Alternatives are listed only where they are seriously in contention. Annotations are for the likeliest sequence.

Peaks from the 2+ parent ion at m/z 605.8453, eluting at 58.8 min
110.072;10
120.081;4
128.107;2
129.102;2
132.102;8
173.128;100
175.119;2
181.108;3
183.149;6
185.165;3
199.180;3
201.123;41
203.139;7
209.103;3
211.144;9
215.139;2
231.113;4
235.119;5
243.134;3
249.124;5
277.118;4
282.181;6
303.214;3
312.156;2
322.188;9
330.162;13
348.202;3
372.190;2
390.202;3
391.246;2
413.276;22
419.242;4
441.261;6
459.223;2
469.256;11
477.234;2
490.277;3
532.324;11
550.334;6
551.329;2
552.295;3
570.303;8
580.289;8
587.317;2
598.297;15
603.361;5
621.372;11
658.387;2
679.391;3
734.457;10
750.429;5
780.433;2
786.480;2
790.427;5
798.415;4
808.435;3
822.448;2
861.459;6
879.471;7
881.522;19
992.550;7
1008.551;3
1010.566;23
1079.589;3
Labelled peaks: y1+ +L (132.102), y2+ +A (203.139), y4+ +PL (413.276), y5+ +H (550.334), y6+ +A (621.372), y7+ +L (734.457), y8+ +F (881.522), y8++ (441.261), y9+ +E (1010.566), b2+ +SL (201.123), b3+ +E (330.162), b4+ +F (477.234), b7+ +LAH (798.415), b9+ +PL (1008.551), b10+ +A (1079.589), y9-H2O+ (992.550), b3-H2O+ (312.156), b4-H2O+ (459.223), a2+ (173.128), internal AH-CO (181.108), internal PL-CO (183.149), internal AH (209.103), internal PL (211.144), internal LE-CO (215.139), internal HP (235.119), internal LE (243.134), internal EF-CO (249.124), internal EF (277.118), internal PLA (282.181), internal LAH (322.188), internal HPL (348.202), internal LEF-H2O (372.190), internal LEF (390.202), internal LAHP (419.242), internal FLAH (469.256), immonium H (110.072), immonium F (120.081)
Proposed sequence: SLEFLAHPLAL
Probability: 0.99
Alternatives: none
Modified residues: none; Monoisotopic mass: 1209.6758 Da; Mass error: +0.2 ppm; Intensity explained: 77%; From protein: Very low-density lipoprotein receptor (VLDLR, P98155); Organism: Homo sapiens; Observed mass: 1209.676 Da

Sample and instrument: The analysed material came from Homo sapiens. MS2 fragmentation method: HCD.